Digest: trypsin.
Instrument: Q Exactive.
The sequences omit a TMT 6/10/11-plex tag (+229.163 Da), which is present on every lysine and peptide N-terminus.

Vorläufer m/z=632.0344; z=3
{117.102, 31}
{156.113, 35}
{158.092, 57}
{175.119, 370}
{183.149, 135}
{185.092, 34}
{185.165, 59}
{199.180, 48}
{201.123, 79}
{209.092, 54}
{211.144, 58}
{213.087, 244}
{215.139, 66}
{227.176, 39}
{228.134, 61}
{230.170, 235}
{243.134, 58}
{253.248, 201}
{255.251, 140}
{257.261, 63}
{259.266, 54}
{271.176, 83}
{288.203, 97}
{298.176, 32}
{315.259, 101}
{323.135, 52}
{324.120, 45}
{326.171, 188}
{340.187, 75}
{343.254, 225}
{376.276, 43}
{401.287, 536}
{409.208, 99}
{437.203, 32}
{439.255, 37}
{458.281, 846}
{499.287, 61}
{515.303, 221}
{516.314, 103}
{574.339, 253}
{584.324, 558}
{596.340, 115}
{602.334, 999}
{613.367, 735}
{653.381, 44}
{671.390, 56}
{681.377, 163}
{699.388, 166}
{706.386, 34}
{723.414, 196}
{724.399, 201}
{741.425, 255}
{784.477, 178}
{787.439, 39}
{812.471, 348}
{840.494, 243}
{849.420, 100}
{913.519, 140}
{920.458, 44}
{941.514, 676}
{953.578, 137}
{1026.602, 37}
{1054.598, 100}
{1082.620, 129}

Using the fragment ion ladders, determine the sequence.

The precursor at m/z 632.0344, charge 3+, has a neutral mass of 1893.081 Da.

y ladder from the C-terminus, baseline water + proton = 19.018:
y1 175.119: +156.101 = R
y2 288.203: +113.084 = L/I
y3 401.287: +113.084 = L/I
y4 516.314: +115.027 = D
y5 613.367: +97.053 = P
y6 741.425: +128.058 = Q
y7 840.494: +99.069 = V
y8 953.578: +113.084 = L/I
y9 1082.620: +129.042 = E
The gap from the last y ion to the whole peptide (MH+) is 811.47, which corresponds to an open gap

b ladder, starting at 1.007 for a proton, read from the N-terminus:
b1 343.254: +342.247 = L/I with the terminal +229.16
b2 458.281: +115.027 = perhaps D
b3 515.303: +57.022 = G
b4 602.334: +87.031 = S
b5 699.388: +97.054 = P
b6 812.471: +113.083 = L/I
b7 941.514: +129.043 = E
b8 1054.598: +113.084 = L/I

Together the steps give L[115.027]GSPLELVQPDLLR, with each open stretch written as its mass. Mass does not tell L from I, so L stands for either.

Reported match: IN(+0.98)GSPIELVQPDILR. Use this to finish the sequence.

115.027 = N(+0.98) (calculated 115.027)
Peptide mass: 1893.077 Da (calculated).

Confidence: 99%
Peak identities: b4 = 602.334 | b2 = 458.281 | y5 = 613.367 | b7 = 941.514 | b4-H2O = 584.324 | y3 = 401.287 | y1 = 175.119 | b6 = 812.471 | y6 = 741.425 | a4 = 574.339 | int(PD) = 213.087 | y7 = 840.494 | whole tag = 230.170 | b1 = 343.254 | b3 = 515.303 | y6-NH3 = 724.399 | y6-H2O = 723.414 | int(PDI) = 326.171 | a6 = 784.477 | b5 = 699.388 | b5-H2O = 681.377 | a7 = 913.519 | y8 = 953.578 | int(PI-CO) = 183.149 | y9 = 1082.620 | y5-NH3 = 596.340 | y4 = 516.314 | a1 = 315.259 | b8 = 1054.598 | y2 = 288.203 | y2-NH3 = 271.176 | int(PIE) = 340.187 | int(IE-CO) = 215.139 | int(VQ) = 228.134 | y4-NH3 = 499.287 | int(PI) = 211.144 | int(IE) = 243.134 | y1-NH3 = 158.092 | a5 = 671.390 | int(IL-CO) = 199.180 | int(IL) = 227.176 | int(PDIL) = 439.255 | a8 = 1026.602 | int(SP) = 185.092 | int(SPI) = 298.176